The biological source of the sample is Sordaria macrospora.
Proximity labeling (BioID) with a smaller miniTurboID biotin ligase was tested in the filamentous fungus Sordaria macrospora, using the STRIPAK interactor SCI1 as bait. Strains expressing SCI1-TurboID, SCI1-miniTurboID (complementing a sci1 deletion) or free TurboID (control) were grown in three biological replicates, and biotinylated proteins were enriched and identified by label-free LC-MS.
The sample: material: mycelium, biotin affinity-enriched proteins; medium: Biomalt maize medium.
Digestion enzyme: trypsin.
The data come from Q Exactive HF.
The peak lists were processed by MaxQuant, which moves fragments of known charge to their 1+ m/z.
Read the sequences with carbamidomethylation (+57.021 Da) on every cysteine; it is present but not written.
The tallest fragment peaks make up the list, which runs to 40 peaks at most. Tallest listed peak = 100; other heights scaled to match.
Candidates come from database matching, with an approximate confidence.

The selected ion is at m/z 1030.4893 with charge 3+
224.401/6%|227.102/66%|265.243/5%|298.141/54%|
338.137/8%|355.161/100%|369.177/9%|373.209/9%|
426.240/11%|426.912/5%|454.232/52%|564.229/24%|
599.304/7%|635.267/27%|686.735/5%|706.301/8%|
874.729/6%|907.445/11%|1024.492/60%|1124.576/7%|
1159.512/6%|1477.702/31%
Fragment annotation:
ion	m/z
y3 +PEK	373.21
y5 +PE	599.30
y9	1024.49
y13	1477.70
b3 +(-17.03)-QPE	338.14
b5 +PE	564.23
b6 +A	635.27
b7 +A	706.30
b11	1159.51
int PEA	298.14
int PEQ	355.16
int PEAA	369.18
int PEQV	454.23
Possible sequences:
1. (-17.03)-QPEPEAAPEQVPEQVPEQVPEQAPEPEK 0.90
Mods: cyclisation to pyroglutamate on the N-terminus
Formula: C135H205N33O50
Error: -1.7 ppm
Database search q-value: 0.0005
Species: Sordaria macrospora